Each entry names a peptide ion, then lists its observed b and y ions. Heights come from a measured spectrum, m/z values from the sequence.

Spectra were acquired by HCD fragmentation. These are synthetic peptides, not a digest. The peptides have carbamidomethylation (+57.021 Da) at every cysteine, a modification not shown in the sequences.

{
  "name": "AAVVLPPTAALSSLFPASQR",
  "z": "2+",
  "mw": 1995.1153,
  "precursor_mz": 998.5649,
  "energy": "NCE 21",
  "mz": [175.119, 242.150, 303.178, 341.218, 390.210, 454.302, 461.247, 551.355, 558.299, 705.368, 749.456, 771.917, 818.452, 820.493, 828.459, 877.994, 891.530, 905.484, 927.528, 992.516, 1004.614, 1091.646, 1105.600, 1176.637, 1178.678, 1247.674, 1291.762, 1348.722, 1438.830, 1445.775, 1542.828, 1655.911, 1754.980],
  "height": [1, 7, 1, 34, 1, 62, 1, 5, 20, 7, 1, 100, 1, 3, 11, 2, 2, 2, 1, 3, 2, 1, 2, 4, 1, 1, 2, 1, 6, 4, 65, 3, 1],
  "label": ["y1", "b3", "y2", "b4", "y3", "b5", "y4", "b6", "y5", "y6", "b8", "y15++", "y7", "b9", "y16++", "y17++", "b10", "y8", "y18++", "y9", "b11", "b12", "y10", "y11", "b13", "y12", "b14", "y13", "b15", "y14", "y15", "y16", "y17"]
}

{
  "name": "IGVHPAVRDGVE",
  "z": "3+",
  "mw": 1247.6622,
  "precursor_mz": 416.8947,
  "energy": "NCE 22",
  "mz": [148.060, 171.113, 204.124, 247.129, 288.169, 407.240, 415.753, 421.722, 473.267, 490.251, 501.778, 539.786, 551.312, 568.296, 575.278, 674.347, 745.384, 842.437],
  "height": [11, 2, 1, 1, 1, 4, 1, 10, 1, 8, 5, 4, 20, 100, 1, 2, 1, 14],
  "label": ["y1", "b2", "b4++", "y2", "b6++", "b4", "b8++", "y8++", "b9++", "y9++", "b10++", "y10++", "b11++", "y11++", "y5", "y6", "y7", "y8"]
}

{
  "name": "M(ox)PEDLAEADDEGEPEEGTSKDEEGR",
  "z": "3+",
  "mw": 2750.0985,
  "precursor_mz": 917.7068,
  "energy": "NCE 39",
  "mz": [175.119, 181.095, 232.140, 245.095, 361.183, 374.138, 489.165, 490.226, 602.249, 605.253, 667.297, 733.348, 802.329, 820.380, 978.449, 1107.491, 1333.587],
  "height": [54, 52, 64, 62, 39, 35, 96, 92, 37, 60, 47, 26, 26, 40, 96, 60, 100],
  "label": ["y1", "y3++", "y2", "b2", "y3", "b3", "b4", "y4", "b5", "y5", "y12++", "y6", "b7", "y7", "y9", "y10", "y12"]
}

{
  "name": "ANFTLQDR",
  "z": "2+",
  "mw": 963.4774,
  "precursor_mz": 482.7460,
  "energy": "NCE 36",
  "mz": [175.119, 186.087, 266.148, 290.146, 333.156, 418.204, 434.203, 531.289, 632.336, 779.405, 893.448],
  "height": [58, 70, 2, 16, 6, 41, 1, 100, 96, 68, 3],
  "label": ["y1", "b2", "y4++", "y2", "b3", "y3", "b4", "y4", "y5", "y6", "y7"]
}

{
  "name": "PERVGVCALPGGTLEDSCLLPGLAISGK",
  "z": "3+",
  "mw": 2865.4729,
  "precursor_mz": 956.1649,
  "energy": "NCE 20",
  "mz": [147.113, 291.166, 404.250, 435.219, 475.287, 491.761, 647.832, 742.446, 768.896, 798.393, 826.409, 855.530, 869.430, 869.925, 942.990, 949.940, 968.614, 982.514, 1006.482, 1063.024, 1193.111, 1215.677, 1330.703, 1407.741, 1459.746],
  "height": [5, 17, 7, 6, 10, 4, 8, 100, 15, 5, 12, 22, 5, 8, 32, 6, 10, 46, 23, 51, 6, 6, 10, 4, 6],
  "label": ["y1", "y3", "y4", "b8++", "y5", "b9++", "b13++", "y8", "b15++", "b7", "b16++", "y9", "b8", "b17++", "y19++", "b18++", "y10", "b9", "b19++", "b20++", "y24++", "y12", "y13", "b14", "y14"]
}

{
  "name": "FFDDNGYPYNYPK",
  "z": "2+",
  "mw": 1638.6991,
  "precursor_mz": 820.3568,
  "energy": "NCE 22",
  "mz": [147.113, 244.166, 295.144, 407.229, 410.171, 521.272, 525.198, 639.241, 673.288, 684.335, 696.262, 746.823, 781.388, 859.326, 944.451, 1001.473, 1115.516, 1119.442, 1230.543, 1233.485, 1345.570, 1396.548],
  "height": [1, 20, 13, 10, 7, 5, 8, 6, 3, 3, 5, 6, 100, 19, 11, 19, 9, 1, 8, 2, 21, 4],
  "label": ["y1", "y2", "b2", "y3", "b3", "y4", "b4", "b5", "y11++", "y5", "b6", "y12++", "y6", "b7", "y7", "y8", "y9", "b9", "y10", "b10", "y11", "b11"]
}

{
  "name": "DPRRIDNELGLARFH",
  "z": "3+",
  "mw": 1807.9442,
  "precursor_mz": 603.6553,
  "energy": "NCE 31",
  "mz": [156.077, 303.145, 319.690, 322.187, 350.698, 377.204, 407.240, 434.225, 459.246, 498.746, 530.283, 555.289, 643.367, 675.860, 700.389, 720.889, 813.473, 942.516, 1056.558],
  "height": [27, 3, 100, 1, 2, 15, 2, 2, 1, 3, 5, 2, 4, 2, 19, 2, 7, 1, 20],
  "label": ["y1", "y2", "b5++", "y5++", "y6++", "b6++", "y7++", "b7++", "y3", "b8++", "y4", "b9++", "y5", "b12++", "y6", "y12++", "y7", "y8", "y9"]
}

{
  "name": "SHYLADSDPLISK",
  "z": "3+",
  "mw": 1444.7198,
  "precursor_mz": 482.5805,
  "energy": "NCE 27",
  "mz": [147.113, 225.098, 234.145, 279.186, 286.645, 336.700, 344.158, 347.229, 380.216, 387.674, 388.162, 437.729, 445.188, 460.313, 473.248, 493.714, 501.246, 550.256, 557.366, 572.283, 611.322, 672.393, 687.310, 759.425, 774.342, 874.452, 889.369, 945.489, 986.421, 1099.505],
  "height": [8, 16, 17, 66, 3, 3, 6, 20, 1, 4, 29, 1, 1, 12, 4, 3, 36, 1, 100, 30, 1, 12, 24, 11, 6, 5, 13, 1, 1, 1],
  "label": ["y1", "b2", "y2", "y5++", "b5++", "y6++", "b6++", "y3", "y7++", "b7++", "b3", "y8++", "b8++", "y4", "y9++", "b9++", "b4", "b10++", "y5", "b5", "y11++", "y6", "b6", "y7", "b7", "y8", "b8", "y9", "b9", "b10"]
}

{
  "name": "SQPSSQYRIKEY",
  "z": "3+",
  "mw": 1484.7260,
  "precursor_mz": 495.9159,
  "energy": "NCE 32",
  "mz": [182.081, 216.098, 311.124, 400.183, 439.219, 500.267, 543.783, 552.303, 587.299, 588.312, 635.825, 708.404, 871.467, 999.526, 1086.558, 1173.590, 1175.617],
  "height": [18, 63, 4, 4, 8, 2, 9, 2, 26, 5, 100, 8, 16, 9, 25, 33, 9],
  "label": ["y1", "b2", "y2", "b4", "y3", "y7++", "y8++", "y4", "y9++", "b10++", "y10++", "y5", "y6", "y7", "y8", "y9", "b10"]
}

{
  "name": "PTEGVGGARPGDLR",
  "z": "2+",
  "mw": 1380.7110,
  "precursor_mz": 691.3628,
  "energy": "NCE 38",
  "mz": [175.119, 199.108, 288.203, 328.150, 385.172, 484.240, 527.791, 557.304, 642.836, 825.421, 898.485, 979.496, 1094.522, 1207.607],
  "height": [17, 5, 100, 1, 3, 1, 5, 6, 2, 4, 2, 1, 52, 1],
  "label": ["y1", "b2", "y2", "b3", "b4", "b5", "y11++", "y5", "y13++", "b9", "y9", "b11", "b12", "b13"]
}

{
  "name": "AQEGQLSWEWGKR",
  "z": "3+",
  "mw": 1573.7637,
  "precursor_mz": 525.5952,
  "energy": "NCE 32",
  "mz": [175.119, 180.621, 200.103, 273.661, 303.214, 329.146, 338.182, 360.235, 431.222, 474.738, 531.280, 546.315, 595.309, 623.820, 627.310, 675.357, 688.341, 714.342, 752.371, 861.437, 948.469, 1061.553, 1189.611, 1246.633],
  "height": [25, 1, 77, 5, 5, 7, 2, 35, 13, 35, 30, 68, 7, 48, 3, 59, 64, 1, 2, 61, 100, 39, 2, 1],
  "label": ["y1", "y3++", "b2", "y4++", "y2", "b3", "y5++", "y3", "y6++", "y7++", "y8++", "y4", "y9++", "y10++", "b6", "y5", "y11++", "b7", "y12++", "y6", "y7", "y8", "y9", "y10"]
}

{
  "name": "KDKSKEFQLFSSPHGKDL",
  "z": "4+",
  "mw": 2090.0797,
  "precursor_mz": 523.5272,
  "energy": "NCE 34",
  "mz": [132.102, 244.129, 247.129, 285.156, 294.179, 333.682, 358.701, 372.224, 375.224, 377.198, 410.216, 420.714, 432.245, 459.256, 494.248, 496.264, 508.268, 544.951, 550.790, 552.806, 569.304, 572.962, 587.351, 614.820, 615.660, 616.660, 626.340, 654.002, 655.002, 666.357, 669.856, 688.354, 713.372, 716.394, 752.875, 753.389, 830.428, 840.421, 858.939, 860.439, 987.489, 991.521, 1100.573, 1104.605],
  "height": [56, 42, 24, 32, 8, 72, 12, 12, 18, 21, 5, 24, 100, 14, 56, 38, 17, 4, 24, 50, 91, 8, 19, 7, 14, 15, 25, 12, 41, 90, 13, 10, 22, 17, 6, 33, 5, 74, 10, 7, 62, 9, 19, 7],
  "label": ["y1", "b2", "y2", "y5++", "b5++", "y6++", "b6++", "b3", "y3", "y7++", "y11+++", "y8++", "y4", "b4", "y9++", "b8++", "b13+++", "y14+++", "y10++", "b9++", "y5", "b15+++", "b5", "y11++", "b16+++", "y16+++", "b10++", "b17+++", "y17+++", "y6", "b11++", "y12++", "b12++", "b6", "y13++", "y7", "b14++", "y8", "b15++", "y15++", "y9", "b8", "y10", "b9"]
}

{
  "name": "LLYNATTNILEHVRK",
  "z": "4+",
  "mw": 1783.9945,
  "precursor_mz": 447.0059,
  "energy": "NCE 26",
  "mz": [147.113, 227.175, 270.174, 303.214, 334.696, 370.552, 390.239, 391.238, 402.282, 447.780, 504.282, 504.801, 539.341, 555.325, 575.319, 605.849, 641.367, 668.384, 676.366, 698.389, 781.468, 894.552, 1008.595],
  "height": [3, 22, 4, 3, 2, 1, 4, 18, 4, 22, 16, 40, 11, 100, 16, 26, 10, 18, 1, 8, 19, 5, 1],
  "label": ["y1", "b2", "y4++", "y2", "y5++", "y9+++", "b3", "y6++", "y3", "y7++", "b4", "y8++", "y4", "y9++", "b5", "y10++", "y11++", "y5", "b6", "y12++", "y6", "y7", "y8"]
}